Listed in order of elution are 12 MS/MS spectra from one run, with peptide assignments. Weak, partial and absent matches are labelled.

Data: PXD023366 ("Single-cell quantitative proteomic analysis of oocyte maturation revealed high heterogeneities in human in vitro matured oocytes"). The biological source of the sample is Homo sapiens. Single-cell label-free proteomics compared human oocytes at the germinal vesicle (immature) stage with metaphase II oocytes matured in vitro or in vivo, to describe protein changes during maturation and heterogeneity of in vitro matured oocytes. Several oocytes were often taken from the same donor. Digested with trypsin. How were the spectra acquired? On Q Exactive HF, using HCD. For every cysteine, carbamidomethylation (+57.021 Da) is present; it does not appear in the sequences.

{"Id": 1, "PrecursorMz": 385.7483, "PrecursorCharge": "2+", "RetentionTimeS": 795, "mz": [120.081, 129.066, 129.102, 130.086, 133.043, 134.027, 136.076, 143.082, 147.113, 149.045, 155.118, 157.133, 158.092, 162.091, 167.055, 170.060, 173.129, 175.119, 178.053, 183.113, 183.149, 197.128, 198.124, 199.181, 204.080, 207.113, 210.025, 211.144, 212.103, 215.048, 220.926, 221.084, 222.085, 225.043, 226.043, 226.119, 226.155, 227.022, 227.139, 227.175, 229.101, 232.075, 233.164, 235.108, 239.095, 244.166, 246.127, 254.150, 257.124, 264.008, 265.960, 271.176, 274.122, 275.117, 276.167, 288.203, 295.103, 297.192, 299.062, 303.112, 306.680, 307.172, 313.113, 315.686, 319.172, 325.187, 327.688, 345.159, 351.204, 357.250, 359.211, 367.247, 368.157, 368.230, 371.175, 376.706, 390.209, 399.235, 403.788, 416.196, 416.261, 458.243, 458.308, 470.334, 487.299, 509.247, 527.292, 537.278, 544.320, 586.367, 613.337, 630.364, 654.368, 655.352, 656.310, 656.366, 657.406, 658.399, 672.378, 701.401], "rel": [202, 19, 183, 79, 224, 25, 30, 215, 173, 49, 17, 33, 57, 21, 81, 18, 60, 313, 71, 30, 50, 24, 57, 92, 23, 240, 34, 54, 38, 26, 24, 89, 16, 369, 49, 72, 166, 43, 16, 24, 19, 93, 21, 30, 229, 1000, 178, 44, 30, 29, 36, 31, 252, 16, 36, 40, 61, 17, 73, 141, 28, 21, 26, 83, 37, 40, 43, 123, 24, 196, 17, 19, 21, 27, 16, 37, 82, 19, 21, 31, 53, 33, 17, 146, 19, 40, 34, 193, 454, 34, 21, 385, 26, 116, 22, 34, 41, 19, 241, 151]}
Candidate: LIANAIR
Certainty: very low, 30%
Close rivals: LLQVAAR (very low, 25%)
Precursor neutral mass: 769.482 Da
Peak assignments for the first candidate: 175.12 y1; 288.20 y2; 544.32 y5; 657.41 y6; 227.18 b2; 158.09 y1-17; 271.18 y2-17; 527.29 y5-17; 199.18 a2

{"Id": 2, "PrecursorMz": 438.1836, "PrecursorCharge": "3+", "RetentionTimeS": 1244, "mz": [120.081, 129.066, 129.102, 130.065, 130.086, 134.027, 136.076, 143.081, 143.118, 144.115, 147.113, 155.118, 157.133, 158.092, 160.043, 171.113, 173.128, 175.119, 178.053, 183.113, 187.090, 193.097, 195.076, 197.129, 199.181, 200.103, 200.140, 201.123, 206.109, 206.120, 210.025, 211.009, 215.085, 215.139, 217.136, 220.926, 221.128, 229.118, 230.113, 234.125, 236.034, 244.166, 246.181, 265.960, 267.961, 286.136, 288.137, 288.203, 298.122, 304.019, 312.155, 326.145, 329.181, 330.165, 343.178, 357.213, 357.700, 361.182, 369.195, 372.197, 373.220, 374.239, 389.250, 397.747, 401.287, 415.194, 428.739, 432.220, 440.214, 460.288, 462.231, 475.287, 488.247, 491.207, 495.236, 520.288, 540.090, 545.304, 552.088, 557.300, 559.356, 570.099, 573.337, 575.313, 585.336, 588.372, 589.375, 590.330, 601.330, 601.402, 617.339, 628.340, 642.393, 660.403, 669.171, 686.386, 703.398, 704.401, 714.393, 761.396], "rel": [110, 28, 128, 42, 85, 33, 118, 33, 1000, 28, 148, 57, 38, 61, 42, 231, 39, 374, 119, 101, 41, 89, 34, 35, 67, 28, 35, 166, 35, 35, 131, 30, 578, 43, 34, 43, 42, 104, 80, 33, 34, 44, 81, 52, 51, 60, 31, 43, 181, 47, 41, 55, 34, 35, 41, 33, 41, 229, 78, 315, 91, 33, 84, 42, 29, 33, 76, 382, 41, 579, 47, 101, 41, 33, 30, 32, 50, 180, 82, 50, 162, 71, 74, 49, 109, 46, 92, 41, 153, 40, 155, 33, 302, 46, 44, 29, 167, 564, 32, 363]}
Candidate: NDASEVVLAGER, carrying an iron(III) ion in place of three protons (+52.911 Da) at an undetermined site
Certainty: low, 40%
Precursor neutral mass: 1311.529 Da
Peak assignments: 175.12 y1; 361.18 y3; 432.22 y4; 545.30 y5; 570.10 b5; 669.17 b6; 158.09 y1-17; 415.19 y4-17; 265.96 b2-17; 552.09 b5-18

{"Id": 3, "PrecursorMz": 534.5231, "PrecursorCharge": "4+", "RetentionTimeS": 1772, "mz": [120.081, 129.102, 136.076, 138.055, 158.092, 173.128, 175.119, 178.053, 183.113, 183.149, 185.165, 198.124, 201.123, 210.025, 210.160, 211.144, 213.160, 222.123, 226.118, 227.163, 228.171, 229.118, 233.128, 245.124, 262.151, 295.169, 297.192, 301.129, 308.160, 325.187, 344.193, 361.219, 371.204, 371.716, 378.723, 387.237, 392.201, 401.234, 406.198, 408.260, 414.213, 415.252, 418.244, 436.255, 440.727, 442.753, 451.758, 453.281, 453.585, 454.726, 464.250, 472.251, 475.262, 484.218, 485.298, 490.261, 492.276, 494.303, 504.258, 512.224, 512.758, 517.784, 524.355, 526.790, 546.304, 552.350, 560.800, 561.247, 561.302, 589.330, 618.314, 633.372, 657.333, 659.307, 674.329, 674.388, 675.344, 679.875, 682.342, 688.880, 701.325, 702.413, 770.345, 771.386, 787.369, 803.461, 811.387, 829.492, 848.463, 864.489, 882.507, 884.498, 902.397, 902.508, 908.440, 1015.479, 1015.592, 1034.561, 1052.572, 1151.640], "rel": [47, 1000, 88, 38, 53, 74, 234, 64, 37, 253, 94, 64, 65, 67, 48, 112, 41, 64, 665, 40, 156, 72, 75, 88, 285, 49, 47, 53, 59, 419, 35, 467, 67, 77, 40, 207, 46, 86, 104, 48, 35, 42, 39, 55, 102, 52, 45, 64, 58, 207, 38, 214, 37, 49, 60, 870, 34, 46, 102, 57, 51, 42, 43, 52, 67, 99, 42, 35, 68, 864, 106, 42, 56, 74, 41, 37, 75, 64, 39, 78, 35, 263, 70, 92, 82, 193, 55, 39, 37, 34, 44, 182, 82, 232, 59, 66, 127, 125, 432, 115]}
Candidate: IPPYHYIHVLDQN[Ammonia-loss]SNVSR
Certainty: low, 55%
Close rivals: IPPYHYIHVLDQ[Ammonia-loss]NSNVSR (very low, 10%); IPPYHYIHVLDQNSN[Ammonia-loss]VSR (very low, 5%)
Precursor neutral mass: 2134.063 Da
Peak assignments for the first candidate: 175.12 y1; 262.15 y2; 361.22 y3; 475.26 y4; 659.31 y6; 787.37 y7; 902.40 y8; 1015.48 y9; 211.14 b2; 771.39 b6; 560.80 b9^2; 158.09 y1-17; 245.12 y2-17; 344.19 y3-17; 770.35 y7-17; 674.33 y12-17^2; 183.15 a2; 136.08 immonium Y

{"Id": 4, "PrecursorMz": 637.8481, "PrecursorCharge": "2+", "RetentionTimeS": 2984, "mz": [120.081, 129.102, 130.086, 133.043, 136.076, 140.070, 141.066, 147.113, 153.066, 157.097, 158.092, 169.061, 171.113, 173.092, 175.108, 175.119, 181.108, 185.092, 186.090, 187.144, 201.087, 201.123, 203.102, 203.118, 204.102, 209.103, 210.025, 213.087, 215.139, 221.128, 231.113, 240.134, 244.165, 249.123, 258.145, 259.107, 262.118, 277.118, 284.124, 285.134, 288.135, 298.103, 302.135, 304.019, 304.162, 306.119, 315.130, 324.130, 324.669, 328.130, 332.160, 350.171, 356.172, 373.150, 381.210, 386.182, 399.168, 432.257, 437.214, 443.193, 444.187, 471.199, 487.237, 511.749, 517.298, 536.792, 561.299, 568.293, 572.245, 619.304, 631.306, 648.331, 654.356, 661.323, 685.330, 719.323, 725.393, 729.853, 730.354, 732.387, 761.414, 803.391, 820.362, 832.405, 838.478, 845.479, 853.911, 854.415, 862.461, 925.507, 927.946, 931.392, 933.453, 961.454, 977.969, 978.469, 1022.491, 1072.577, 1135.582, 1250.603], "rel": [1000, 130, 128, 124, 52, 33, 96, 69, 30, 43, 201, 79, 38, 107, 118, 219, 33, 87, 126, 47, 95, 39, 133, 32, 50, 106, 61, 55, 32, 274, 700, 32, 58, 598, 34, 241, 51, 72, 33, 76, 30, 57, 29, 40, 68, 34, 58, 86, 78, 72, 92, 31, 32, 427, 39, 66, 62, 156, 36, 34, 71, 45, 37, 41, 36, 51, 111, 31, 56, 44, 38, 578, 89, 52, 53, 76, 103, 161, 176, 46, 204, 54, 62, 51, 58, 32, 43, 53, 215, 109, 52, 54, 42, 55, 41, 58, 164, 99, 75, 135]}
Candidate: TTFSLAHELQK
Certainty: high, 85%
Chemical formula: C57H91N15O18 | Matched intensity: 22% | Cleavages seen: 7 of 10 | Protein match: NACHT, LRR and PYD domains-containing protein 2 (NLRP2, Q9NX02) | Position in protein: 31-41 | Precursor neutral mass: 1273.682 Da | Peptide ends: one end was not made by the enzyme
Peak assignments: 147.11 y1; 517.30 y4; 654.36 y5; 725.39 y6; 838.48 y7; 925.51 y8; 1072.58 y9; 536.79 y9^2; 203.10 b2; 350.17 b3; 129.10 y1-18; 130.09 y1-17; 258.15 y2-17; 185.09 b2-18; 332.16 b3-18; 175.11 a2; 120.08 immonium F

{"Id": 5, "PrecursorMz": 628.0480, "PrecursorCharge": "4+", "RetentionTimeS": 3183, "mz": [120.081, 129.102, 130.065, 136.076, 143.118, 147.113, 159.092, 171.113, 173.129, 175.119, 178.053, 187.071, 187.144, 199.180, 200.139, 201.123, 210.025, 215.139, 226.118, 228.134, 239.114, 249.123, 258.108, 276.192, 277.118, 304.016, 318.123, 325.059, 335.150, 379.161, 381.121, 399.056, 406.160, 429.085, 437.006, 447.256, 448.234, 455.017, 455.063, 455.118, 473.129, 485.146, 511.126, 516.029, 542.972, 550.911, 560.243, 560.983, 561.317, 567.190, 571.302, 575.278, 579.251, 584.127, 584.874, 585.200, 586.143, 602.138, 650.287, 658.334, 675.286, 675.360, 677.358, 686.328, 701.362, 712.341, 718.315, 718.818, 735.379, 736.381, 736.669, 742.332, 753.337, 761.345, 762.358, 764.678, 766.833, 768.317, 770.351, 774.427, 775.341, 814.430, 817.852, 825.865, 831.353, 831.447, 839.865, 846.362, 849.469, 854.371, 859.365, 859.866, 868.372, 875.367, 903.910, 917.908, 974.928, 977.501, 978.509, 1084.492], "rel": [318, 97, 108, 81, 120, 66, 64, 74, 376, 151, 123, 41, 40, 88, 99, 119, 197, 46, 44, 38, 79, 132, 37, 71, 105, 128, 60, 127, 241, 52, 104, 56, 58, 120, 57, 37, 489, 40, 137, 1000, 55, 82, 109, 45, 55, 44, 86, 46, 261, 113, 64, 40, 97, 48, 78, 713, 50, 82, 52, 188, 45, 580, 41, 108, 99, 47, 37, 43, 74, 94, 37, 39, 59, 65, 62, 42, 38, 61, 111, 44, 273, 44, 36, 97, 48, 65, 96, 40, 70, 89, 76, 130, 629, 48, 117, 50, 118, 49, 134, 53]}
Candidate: unidentified
Precursor neutral mass: 2508.163 Da

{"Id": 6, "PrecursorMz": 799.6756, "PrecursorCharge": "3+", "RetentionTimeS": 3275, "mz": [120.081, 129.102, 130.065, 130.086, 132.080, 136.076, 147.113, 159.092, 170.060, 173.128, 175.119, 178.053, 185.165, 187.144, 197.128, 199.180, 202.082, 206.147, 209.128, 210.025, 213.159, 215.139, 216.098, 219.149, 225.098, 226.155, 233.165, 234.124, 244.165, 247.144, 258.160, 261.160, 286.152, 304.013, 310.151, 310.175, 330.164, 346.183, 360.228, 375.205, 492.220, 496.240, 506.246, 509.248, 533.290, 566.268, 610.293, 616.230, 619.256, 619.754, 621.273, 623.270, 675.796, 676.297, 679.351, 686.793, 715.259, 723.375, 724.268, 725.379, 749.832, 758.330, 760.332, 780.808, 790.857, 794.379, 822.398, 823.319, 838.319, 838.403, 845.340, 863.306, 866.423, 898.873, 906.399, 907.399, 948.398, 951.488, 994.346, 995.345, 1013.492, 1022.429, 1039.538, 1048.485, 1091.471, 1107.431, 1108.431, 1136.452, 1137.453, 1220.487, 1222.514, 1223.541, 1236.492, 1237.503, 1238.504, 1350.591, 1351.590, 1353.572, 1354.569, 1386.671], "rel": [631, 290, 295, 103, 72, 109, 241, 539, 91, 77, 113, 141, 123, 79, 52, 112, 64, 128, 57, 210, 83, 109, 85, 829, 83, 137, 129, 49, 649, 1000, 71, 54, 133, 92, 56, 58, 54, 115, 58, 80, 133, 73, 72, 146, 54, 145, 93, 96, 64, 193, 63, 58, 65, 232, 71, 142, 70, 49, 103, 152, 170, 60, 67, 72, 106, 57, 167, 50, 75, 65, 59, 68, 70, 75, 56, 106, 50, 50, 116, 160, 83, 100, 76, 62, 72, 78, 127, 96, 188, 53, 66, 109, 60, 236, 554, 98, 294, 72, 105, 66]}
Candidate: KPGMFFNPEESELDLTYGNR plus an iron(III) ion in place of three protons (+52.911 Da), site not determined
Certainty: moderate, 75%
Precursor neutral mass: 2396.005 Da
Peak assignments: 175.12 y1; 346.18 y3; 509.25 y4; 610.29 y5; 723.38 y6; 838.40 y7; 951.49 y8; 1220.49 y10; 845.34 y14^2; 226.16 b2; 822.40 b7; 1048.49 b9; 492.22 y4-17; 209.13 b2-17; 715.26 b12-17^2; 120.08 immonium F; 136.08 immonium Y

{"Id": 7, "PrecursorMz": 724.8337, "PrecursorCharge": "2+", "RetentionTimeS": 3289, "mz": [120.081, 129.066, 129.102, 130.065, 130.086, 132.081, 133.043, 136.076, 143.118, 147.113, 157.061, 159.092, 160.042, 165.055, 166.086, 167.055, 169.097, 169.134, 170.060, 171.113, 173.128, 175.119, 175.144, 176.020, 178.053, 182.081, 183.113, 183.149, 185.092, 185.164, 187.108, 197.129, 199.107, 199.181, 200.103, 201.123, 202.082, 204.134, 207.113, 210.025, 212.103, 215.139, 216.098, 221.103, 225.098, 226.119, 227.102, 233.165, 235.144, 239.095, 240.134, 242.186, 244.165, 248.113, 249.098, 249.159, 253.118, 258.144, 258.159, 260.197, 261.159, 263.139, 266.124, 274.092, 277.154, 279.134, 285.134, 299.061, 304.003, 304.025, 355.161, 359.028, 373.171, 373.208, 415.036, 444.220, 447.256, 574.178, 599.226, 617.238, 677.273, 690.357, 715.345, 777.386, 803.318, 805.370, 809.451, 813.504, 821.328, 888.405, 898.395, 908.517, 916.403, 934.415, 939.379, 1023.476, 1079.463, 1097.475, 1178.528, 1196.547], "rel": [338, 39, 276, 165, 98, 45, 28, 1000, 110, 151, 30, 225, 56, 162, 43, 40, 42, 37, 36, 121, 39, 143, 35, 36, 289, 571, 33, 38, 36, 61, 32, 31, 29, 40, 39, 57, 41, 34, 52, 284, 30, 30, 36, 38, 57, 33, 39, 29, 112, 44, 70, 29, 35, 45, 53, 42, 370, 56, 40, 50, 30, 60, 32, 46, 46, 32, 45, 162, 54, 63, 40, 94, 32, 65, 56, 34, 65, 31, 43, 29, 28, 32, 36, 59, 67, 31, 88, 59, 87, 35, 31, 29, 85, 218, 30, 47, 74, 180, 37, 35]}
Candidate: EKDEDGFLYVAY
Certainty: very high, 99%
Chemical formula: C67H93N13O23 | Matched intensity: 40% | Cleavages seen: 8 of 11 | Protein match: Gamma-aminobutyric acid receptor-associated protein-like 2 (GABARAPL2, P60520) | Position in protein: 98-109 | Precursor neutral mass: 1447.653 Da | Peptide ends: one end was not made by the enzyme
Peak assignments: 182.08 y1; 253.12 y2; 258.14 b2; 373.17 b3; 617.24 b5; 821.33 b7; 934.42 b8; 1097.48 b9; 1196.55 b10; 240.13 b2-18; 355.16 b3-18; 599.23 b5-18; 803.32 b7-18; 916.40 b8-18; 1079.46 b9-18; 1178.53 b10-18; 447.26 LYVA internal; 120.08 immonium F; 136.08 immonium Y

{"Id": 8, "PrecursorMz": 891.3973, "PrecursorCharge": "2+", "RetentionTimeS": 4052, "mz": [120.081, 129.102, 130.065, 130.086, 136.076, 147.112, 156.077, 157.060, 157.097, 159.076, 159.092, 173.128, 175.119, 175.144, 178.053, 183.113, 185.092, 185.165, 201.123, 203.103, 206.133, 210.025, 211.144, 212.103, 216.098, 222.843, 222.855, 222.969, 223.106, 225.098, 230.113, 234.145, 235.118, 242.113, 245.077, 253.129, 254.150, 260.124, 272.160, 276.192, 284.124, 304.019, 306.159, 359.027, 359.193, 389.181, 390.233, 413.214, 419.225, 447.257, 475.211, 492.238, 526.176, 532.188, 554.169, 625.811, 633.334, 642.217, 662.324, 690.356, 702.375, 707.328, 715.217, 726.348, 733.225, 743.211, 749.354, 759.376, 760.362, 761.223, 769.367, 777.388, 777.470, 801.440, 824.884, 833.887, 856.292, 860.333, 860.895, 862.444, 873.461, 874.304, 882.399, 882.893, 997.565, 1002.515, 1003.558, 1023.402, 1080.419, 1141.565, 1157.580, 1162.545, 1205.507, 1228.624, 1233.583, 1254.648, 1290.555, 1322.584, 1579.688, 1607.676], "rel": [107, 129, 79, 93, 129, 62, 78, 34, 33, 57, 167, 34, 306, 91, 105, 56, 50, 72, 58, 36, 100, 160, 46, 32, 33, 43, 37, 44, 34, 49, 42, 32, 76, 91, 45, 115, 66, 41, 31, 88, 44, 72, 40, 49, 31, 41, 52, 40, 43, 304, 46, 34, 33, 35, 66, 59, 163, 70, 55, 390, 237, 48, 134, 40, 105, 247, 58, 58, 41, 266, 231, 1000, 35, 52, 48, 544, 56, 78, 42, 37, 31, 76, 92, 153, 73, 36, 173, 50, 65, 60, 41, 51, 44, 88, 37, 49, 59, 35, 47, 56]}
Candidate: DESAEACPVVPLWMR with a sodium ion in place of a proton (+21.982 Da) (unlocalised)
Certainty: high, 90%
Protein match: NACHT, LRR and PYD domains-containing protein 5 (NLRP5, P59047) | Position in protein: 747-761 | Precursor neutral mass: 1780.780 Da
Peak assignments: 175.12 y1; 306.16 y2; 492.24 y3; 702.38 y5; 801.44 y6; 997.57 y8; 1157.58 y9; 1228.62 y10; 769.37 y13^2; 833.89 y14^2; 245.08 b2; 554.17 b5; 1080.42 b10; 1290.56 b12; 1607.68 b14; 475.21 y3-17; 760.36 y13-18^2; 824.88 y14-18^2; 526.18 a5; 1579.69 a14; 882.40 prec-18^2; 882.89 prec-17^2; 159.09 immonium W

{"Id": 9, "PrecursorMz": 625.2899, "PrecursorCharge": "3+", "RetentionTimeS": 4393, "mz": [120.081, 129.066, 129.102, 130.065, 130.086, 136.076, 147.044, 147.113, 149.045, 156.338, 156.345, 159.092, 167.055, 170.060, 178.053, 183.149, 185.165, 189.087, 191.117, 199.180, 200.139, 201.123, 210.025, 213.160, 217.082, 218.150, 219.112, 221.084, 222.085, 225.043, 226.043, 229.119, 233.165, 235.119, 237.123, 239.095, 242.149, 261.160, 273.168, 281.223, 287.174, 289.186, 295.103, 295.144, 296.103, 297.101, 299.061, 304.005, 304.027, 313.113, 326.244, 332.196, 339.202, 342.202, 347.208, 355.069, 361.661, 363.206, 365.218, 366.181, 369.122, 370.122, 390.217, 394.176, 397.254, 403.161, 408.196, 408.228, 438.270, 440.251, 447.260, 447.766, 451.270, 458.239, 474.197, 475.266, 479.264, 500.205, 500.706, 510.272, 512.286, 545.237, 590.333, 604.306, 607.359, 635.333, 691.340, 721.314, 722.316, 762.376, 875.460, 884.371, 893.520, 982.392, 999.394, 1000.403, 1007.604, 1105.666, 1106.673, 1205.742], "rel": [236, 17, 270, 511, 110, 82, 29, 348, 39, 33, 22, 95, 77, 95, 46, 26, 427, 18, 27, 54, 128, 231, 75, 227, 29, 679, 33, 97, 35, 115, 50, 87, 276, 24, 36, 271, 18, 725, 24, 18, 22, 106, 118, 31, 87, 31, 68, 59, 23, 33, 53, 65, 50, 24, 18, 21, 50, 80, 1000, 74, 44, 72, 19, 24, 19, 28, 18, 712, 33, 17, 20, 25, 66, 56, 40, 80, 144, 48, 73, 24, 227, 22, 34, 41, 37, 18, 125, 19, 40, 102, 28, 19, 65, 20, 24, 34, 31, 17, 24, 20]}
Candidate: LVILDNYDLASEWAAK with an iron(III) ion in place of three protons (+52.911 Da); the site is not settled
Certainty: high, 90%
Protein match: Glucosamine-6-phosphate deaminase 2 (GNPDA2, Q8TDQ7) | Position in protein: 3-18 | Precursor neutral mass: 1872.848 Da
Peak assignments: 147.11 y1; 218.15 y2; 289.19 y3; 475.27 y4; 604.31 y5; 691.34 y6; 762.38 y7; 875.46 y8; 213.16 b2; 326.24 b3; 721.31 b6; 884.37 b7; 999.39 b8; 129.10 y1-18; 130.09 y1-17; 200.14 y2-18; 201.12 y2-17; 458.24 y4-17; 185.17 a2; 403.16 SEW internal; 474.20 ASEW internal; 136.08 immonium Y; 159.09 immonium W

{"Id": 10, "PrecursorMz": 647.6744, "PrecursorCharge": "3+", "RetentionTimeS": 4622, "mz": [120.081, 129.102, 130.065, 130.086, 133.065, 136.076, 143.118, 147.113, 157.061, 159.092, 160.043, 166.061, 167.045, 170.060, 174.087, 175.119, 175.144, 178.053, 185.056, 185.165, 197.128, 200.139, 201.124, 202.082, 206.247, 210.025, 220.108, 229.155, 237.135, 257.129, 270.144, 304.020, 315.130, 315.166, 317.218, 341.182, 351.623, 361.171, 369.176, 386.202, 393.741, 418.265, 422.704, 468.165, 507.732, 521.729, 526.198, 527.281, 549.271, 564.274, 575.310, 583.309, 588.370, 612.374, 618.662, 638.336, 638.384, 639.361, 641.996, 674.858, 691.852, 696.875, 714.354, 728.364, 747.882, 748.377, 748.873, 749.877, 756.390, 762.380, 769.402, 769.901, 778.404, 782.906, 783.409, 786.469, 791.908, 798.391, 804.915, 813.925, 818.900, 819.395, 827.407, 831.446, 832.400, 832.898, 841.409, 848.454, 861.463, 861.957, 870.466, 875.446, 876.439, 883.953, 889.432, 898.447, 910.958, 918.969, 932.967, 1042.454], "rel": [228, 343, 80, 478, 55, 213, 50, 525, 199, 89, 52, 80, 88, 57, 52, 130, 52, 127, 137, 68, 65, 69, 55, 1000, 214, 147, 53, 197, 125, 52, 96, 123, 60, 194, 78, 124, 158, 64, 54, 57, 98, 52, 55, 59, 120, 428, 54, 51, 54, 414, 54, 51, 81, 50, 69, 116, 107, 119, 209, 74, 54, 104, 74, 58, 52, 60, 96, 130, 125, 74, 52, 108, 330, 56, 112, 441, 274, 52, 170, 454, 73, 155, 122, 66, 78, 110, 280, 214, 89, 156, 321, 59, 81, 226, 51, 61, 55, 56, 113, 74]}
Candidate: unassigned
Precursor neutral mass: 1940.001 Da

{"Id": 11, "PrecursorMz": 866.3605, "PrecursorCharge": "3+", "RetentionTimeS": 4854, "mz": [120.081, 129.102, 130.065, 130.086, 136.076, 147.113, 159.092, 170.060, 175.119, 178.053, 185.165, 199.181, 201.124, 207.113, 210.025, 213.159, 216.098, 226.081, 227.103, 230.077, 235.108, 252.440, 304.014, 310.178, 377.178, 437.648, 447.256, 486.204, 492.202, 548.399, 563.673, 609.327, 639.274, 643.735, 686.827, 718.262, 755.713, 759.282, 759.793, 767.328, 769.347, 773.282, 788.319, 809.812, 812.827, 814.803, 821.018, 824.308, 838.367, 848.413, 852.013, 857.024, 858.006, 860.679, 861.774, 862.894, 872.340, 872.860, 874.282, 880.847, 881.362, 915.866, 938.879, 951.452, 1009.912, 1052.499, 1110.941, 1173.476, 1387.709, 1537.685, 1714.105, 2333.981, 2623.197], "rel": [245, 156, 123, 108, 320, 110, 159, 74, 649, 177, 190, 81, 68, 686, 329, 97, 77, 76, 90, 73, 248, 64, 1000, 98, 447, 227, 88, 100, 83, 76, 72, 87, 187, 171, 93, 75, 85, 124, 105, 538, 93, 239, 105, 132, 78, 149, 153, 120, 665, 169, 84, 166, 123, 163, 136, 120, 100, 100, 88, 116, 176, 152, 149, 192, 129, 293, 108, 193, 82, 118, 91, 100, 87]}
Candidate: SFENTAADWPEMQTLAGAFDSDR with a potassium ion in place of a proton (+37.956 Da); the site is not settled
Certainty: high, 90%
Protein match: NACHT, LRR and PYD domains-containing protein 5 (NLRP5, P59047) | Position in protein: 252-274 | Precursor neutral mass: 2596.060 Da
Peak assignments: 175.12 y1; 377.18 y3; 492.20 y4; 639.27 y5; 767.33 y7; 838.37 y8; 951.45 y9; 1052.50 y10; 1537.69 y14; 769.35 y14^2; 938.88 y16^2; 1009.91 y18^2; 788.32 y21^3; 235.11 b2; 1173.48 y21-17^2; 207.11 a2; 860.68 prec-17^3; 216.10 NT internal; 227.10 PE internal; 486.20 PEMQ internal; 120.08 immonium F; 159.09 immonium W

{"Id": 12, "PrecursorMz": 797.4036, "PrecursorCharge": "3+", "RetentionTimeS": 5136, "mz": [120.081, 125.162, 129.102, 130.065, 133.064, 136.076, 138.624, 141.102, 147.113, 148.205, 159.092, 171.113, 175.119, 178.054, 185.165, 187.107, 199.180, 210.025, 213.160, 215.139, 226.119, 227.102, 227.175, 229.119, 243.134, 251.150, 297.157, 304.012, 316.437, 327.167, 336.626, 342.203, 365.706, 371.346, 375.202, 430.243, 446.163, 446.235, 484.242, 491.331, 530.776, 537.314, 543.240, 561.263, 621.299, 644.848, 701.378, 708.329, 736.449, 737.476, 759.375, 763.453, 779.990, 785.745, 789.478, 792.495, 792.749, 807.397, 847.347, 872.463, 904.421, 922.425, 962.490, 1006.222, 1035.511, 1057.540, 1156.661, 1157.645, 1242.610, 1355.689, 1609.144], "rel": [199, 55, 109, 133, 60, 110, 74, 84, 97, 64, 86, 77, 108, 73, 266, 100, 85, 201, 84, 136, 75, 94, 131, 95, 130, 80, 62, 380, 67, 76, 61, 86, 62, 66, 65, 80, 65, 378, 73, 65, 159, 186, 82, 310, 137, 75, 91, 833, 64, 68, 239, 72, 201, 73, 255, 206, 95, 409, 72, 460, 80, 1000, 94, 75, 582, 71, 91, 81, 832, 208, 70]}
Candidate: QAPQ[Ammonia-loss]TIHLPSGEILDVFDAAER
Certainty: low, 55%
Close rivals: Q[Ammonia-loss]APQTIHLPSGEILDVFDAAER (very low, 15%)
Precursor neutral mass: 2389.189 Da
Peak assignments for the first candidate: 175.12 y1; 375.20 y3; 446.24 y4; 561.26 y5; 708.33 y6; 807.40 y7; 922.43 y8; 1035.51 y9; 297.16 b3; 759.38 b7; 872.46 b8; 1242.61 b12; 1355.69 b13; 904.42 y8-18; 199.18 IL-28 internal; 215.14 TI internal; 227.18 IL internal; 229.12 LD internal; 243.13 EI internal; 251.15 IH internal; 342.20 ILD internal; 484.24 PSGEI internal; 120.08 immonium F